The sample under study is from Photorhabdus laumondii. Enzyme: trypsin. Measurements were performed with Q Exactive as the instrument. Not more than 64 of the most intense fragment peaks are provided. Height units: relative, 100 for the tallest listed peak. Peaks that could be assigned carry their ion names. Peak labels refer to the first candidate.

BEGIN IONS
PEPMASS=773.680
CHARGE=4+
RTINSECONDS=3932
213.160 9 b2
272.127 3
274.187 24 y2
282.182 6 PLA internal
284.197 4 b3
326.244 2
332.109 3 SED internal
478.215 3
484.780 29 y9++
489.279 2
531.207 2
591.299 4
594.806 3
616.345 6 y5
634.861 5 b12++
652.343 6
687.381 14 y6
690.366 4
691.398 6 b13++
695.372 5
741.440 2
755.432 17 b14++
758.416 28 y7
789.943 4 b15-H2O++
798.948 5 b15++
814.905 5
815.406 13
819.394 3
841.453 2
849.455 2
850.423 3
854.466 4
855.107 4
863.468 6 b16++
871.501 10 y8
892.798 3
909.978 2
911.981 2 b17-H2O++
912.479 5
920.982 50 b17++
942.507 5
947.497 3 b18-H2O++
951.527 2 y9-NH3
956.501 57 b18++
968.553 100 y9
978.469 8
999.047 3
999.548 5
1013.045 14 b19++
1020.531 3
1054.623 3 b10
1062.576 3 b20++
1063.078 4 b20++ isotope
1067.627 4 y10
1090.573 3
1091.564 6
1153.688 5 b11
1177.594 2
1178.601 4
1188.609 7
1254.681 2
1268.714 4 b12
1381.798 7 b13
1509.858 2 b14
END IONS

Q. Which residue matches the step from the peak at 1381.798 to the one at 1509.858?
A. Gap: 128.060 | Match: glutamine (Q) | Residue mass: 128.059

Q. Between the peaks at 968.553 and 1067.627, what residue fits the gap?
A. The match is valine (V): gap 99.074, residue mass 99.068.

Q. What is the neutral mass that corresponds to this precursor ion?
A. It is 3090.691 Da, since (m/z − 1.00728) × 4 gives that value.

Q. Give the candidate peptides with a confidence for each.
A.
1) VLALAAIHHQVDIQSEDALVPLAANLDVR, probability 99%

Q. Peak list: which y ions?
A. y2, y5, y6, y7, y8, y9 and y10.